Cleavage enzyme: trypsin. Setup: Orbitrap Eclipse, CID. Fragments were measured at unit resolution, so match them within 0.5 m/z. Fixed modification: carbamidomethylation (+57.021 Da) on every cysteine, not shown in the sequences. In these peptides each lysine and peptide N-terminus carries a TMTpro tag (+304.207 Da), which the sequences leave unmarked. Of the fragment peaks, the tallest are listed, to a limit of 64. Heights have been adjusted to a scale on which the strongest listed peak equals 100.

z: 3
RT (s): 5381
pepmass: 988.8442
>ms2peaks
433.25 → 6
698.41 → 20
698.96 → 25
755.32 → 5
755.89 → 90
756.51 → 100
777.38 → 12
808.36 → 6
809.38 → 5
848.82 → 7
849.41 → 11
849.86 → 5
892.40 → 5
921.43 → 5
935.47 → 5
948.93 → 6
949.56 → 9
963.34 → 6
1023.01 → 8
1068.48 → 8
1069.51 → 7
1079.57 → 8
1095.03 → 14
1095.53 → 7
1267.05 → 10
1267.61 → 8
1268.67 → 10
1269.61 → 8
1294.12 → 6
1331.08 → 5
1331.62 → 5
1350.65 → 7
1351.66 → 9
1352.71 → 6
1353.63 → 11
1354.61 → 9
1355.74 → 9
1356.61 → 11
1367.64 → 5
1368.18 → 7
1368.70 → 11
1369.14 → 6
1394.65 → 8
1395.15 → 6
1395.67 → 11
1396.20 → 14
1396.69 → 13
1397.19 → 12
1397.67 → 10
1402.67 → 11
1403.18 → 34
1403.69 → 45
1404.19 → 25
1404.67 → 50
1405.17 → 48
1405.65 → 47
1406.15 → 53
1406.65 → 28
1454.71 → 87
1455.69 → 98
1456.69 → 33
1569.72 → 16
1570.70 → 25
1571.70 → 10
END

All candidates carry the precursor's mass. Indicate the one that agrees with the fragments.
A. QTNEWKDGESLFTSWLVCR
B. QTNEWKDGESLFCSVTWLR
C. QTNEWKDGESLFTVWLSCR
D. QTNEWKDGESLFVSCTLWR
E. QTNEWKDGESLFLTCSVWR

Result: E, QTNEWKDGESLFLTCSVWR. Matched b and y fragment ions: 19 for A, 19 for B, 19 for C, 19 for D and 21 for E.

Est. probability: 99%
Fragment annotation: 433.25 [b1+]; 698.41 [b6++]; 755.89 [b7++]; 777.38 [b4+]; 808.36 [y6+]; 849.41 [b9++]; 892.40 [b10++]; 921.43 [y7+]; 935.47 [a5+]; 948.93 [b11++]; 963.34 [b5+]; 1023.01 [b12++]; 1068.48 [y8+]; 1069.51 [y8+ M+1]; 1079.57 [b13++]; 1095.03 [y15++]; 1267.05 [y18++]; 1268.67 [y10+]; 1269.61 [y10+ M+1]; 1396.20 [b18++]; 1454.71 [y12+]; 1455.69 [y12+ M+1]; 1569.72 [y13+]